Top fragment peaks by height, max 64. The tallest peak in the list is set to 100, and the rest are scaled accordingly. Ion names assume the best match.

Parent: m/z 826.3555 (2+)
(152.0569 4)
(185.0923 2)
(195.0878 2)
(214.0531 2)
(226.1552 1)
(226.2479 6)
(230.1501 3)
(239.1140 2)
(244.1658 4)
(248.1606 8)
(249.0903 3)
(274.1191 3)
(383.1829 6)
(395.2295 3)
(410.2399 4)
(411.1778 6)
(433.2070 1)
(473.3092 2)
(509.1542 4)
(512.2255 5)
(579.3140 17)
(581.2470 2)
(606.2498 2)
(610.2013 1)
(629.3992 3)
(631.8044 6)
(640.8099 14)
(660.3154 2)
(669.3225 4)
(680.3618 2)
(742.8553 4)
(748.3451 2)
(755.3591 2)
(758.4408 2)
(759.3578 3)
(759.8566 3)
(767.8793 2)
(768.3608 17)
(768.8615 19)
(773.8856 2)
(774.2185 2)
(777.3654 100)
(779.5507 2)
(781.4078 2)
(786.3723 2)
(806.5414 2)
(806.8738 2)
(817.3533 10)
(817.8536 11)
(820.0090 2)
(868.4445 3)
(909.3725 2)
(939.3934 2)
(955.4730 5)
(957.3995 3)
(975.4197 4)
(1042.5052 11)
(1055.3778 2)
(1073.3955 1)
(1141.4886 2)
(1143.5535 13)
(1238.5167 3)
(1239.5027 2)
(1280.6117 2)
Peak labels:
248.1606,y2
395.2295,y3
579.3140,y5
680.3618,y6
781.4078,y7
868.4445,y8
955.4730,y9
1042.5052,y10
1143.5535,y11
1280.6117,y12
640.8099,y12++
669.3225,y13++
742.8553,y14++
509.1542,b4
610.2013,b5
1073.3955,b10
230.1501,y2-H2O
631.8044,y12-H2O++
660.3154,y13-H2O++
274.1191,b3-H3PO4
411.1778,b4-H3PO4
512.2255,b5-H3PO4
975.4197,b10-H3PO4
1055.3778,b10-H2O
777.3654,precursor-H3PO4++
817.3533,precursor-H2O++
185.0923,internal PS
195.0878,internal GH
239.1140,internal HT
433.2070,internal TPSF
817.8536,precursor-H2O++ M+1
Peptide candidates:
  S[Phospho]FGHTSSSTTPSFTK | very strong
Mods: phosphorylation on S1
Error: +2.3 ppm
Matched intensity: 69%
Bond coverage: 12 of 14
Neutral mass: 1650.696 Da
Order not fixed by the main ion series: P11-S12, T14-K15

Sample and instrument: Sample source (organism): Arabidopsis thaliana. Peptides were generated by digestion with trypsin. Fragmentation by HCD; spectra measured on Q Exactive.